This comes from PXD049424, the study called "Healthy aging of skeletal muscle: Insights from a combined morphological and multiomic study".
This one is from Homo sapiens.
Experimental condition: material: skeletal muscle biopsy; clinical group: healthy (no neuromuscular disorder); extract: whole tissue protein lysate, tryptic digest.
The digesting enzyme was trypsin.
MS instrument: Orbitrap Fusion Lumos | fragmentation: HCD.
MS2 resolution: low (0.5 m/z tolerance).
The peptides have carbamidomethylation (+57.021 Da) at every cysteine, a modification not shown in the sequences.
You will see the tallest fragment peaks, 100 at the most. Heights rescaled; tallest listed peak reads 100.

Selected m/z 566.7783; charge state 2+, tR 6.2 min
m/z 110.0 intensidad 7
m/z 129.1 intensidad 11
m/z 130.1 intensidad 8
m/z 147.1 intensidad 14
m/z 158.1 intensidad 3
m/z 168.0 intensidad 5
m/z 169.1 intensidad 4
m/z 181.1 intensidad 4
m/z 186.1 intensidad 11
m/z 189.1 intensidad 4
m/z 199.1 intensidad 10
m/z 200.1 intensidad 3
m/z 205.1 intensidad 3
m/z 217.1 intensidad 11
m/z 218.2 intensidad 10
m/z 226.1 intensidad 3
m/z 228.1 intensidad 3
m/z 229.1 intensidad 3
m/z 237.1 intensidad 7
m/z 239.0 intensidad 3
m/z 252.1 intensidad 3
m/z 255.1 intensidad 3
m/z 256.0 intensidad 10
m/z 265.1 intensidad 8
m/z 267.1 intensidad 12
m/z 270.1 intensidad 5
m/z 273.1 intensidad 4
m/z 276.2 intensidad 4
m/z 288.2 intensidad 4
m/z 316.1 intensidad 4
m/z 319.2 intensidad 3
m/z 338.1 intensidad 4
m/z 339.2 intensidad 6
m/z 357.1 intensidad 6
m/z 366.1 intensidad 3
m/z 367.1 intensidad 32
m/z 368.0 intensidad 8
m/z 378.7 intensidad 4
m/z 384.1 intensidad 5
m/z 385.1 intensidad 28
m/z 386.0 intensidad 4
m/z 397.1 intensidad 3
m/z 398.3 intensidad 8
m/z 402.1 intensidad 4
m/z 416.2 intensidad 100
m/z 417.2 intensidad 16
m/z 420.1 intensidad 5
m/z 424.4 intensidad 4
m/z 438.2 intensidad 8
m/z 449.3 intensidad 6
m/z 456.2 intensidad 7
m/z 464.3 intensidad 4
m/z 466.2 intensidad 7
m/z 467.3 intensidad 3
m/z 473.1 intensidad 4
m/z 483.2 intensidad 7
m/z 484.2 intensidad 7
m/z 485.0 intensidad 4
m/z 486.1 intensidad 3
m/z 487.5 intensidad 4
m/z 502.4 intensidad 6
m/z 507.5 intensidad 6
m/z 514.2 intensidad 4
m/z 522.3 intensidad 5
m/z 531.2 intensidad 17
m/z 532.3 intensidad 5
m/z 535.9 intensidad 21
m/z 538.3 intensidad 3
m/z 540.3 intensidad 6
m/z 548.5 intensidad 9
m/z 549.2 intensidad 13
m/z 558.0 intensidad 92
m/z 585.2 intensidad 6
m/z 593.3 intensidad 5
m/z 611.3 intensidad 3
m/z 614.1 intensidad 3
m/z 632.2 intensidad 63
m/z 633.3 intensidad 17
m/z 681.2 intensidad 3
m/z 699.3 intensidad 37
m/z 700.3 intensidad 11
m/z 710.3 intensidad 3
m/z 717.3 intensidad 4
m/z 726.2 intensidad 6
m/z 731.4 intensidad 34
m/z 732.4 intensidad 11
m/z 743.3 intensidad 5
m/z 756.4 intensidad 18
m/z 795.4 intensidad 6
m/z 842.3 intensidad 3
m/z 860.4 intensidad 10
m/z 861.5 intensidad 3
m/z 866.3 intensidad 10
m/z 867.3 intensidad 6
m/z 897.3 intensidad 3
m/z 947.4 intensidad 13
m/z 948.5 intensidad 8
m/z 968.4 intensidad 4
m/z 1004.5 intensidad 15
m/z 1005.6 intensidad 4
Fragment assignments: 147.1 = y1; 319.2 = y3; 416.2 = y4; 531.2 = y5; 632.2 = y6; 731.4 = y7; 860.4 = y8; 947.4 = y9; 1004.5 = y10; 186.1 = b2; 273.1 = b3; 402.1 = b4; 717.3 = b7; 129.1 = y1-H2O; 398.3 = y4-H2O; 514.2 = y5-NH3; 168.0 = b2-H2O; 255.1 = b3-H2O; 256.0 = b3-NH3; 384.1 = b4-H2O; 385.1 = b4-NH3; 483.2 = b5-H2O; 585.2 = b6-NH3; 699.3 = b7-H2O; 897.3 = b9-H2O; 968.4 = b10-H2O; 158.1 = a2; 558.0 = precursor-H2O(2+); 386.0 = b4-NH3 iso1; 417.2 = y4 iso1; 532.3 = y5 iso1; 633.3 = y6 iso1; 700.3 = b7-H2O iso1; 732.4 = y7 iso1; 861.5 = y8 iso1; 948.5 = y9 iso1; 1005.6 = y10 iso1
Best candidate: QGSEVTDPTAK (prob. 99%)
Calculated mass: 1131.5408 Da; Mass error: +1.1 ppm; Matched intensity: 60%; Bonds covered: 9 of 10; Source protein: Xin actin-binding repeat-containing protein 1 (XIRP1, Q702N8); Protein positions: 610-620; Precursor neutral mass: 1131.542 Da; Order not shown by the fragments: T9-A10